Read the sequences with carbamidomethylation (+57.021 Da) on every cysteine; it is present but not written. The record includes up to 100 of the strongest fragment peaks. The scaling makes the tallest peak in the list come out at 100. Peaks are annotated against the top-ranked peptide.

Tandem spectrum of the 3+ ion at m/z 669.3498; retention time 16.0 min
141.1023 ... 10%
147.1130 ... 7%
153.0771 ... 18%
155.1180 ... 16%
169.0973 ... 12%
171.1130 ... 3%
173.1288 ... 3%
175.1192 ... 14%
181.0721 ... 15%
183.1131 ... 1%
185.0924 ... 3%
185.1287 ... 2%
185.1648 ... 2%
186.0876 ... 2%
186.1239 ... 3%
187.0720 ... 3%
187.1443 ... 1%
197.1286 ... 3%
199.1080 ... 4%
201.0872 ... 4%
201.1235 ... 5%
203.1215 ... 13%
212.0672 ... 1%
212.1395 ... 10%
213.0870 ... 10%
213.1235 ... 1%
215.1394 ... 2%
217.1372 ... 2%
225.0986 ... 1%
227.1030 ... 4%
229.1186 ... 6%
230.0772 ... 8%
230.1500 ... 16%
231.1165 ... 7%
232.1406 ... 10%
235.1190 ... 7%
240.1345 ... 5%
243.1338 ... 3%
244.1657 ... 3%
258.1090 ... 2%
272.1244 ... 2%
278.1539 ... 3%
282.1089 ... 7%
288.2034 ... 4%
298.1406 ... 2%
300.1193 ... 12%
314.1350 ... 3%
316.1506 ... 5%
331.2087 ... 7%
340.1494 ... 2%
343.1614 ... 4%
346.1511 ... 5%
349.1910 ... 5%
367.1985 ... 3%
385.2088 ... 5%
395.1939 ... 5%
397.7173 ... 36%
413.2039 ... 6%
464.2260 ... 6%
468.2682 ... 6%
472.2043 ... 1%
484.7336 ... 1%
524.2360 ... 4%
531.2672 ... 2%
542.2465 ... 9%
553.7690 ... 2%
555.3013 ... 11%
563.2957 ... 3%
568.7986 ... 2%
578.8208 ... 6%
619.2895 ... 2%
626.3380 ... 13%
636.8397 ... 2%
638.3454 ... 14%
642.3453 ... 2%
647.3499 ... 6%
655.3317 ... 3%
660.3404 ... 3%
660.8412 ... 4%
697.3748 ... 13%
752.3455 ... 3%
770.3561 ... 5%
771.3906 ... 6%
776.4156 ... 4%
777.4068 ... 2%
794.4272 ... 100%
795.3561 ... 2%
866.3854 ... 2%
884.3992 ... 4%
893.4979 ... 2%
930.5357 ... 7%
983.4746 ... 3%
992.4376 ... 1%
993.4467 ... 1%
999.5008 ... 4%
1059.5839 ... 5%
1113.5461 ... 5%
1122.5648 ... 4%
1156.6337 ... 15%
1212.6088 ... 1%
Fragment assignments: 141.10 = PA-CO internal | 169.10 = PA internal | 173.13 = SI-CO internal | 175.12 = y1 | 183.11 = SI-H2O internal | 185.09 = PD-CO internal | 197.13 = VP internal | 201.12 = SI internal | 212.14 = b2-H2O | 213.09 = PD internal | 213.12 = b2-NH3 | 215.14 = IE-CO internal | 225.10 = SH internal | 229.12 = LD internal | 230.08 = DN internal | 230.15 = b2 | 232.14 = y2 | 240.13 = PAA internal | 243.13 = IE internal | 278.15 = y5++ | 282.11 = PDS-H2O internal | 298.14 = DSI-H2O internal | 300.12 = PDS internal | 316.15 = DSI internal | 331.21 = y3 | 343.16 = LDN internal | 349.19 = y7++ | 397.72 = y8++ | 413.20 = PDSI internal | 464.23 = PAASH internal | 468.27 = y4 | 472.20 = ELDN internal | 542.25 = PDSIE internal | 555.30 = y5 | 563.30 = PAASHV internal | 626.34 = y6 | 642.35 = b6 | 655.33 = b12++ | 697.37 = y7 | 771.39 = b7 | 776.42 = y8-H2O | 777.41 = y8-NH3 | 794.43 = y8 | 893.50 = y9 | 999.50 = b9 | 1113.55 = b10 | 1122.56 = y11 | 1212.61 = b11
Likeliest peptide: TKPDSIELDNVPAASHVGR
Confidence in the match: very high
Elemental formula: C85H140N26O30
Calculated monoisotopic mass: 2005.0229 Da
Error: +2.3 ppm
Share of listed intensity explained: 63%
Cleavages seen: 14 of 18
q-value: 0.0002
Neutral mass: 2005.028 Da

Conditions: The sample was taken from Vibrio anguillarum. Proteolysis was carried out with trypsin. Setup: Q Exactive, HCD.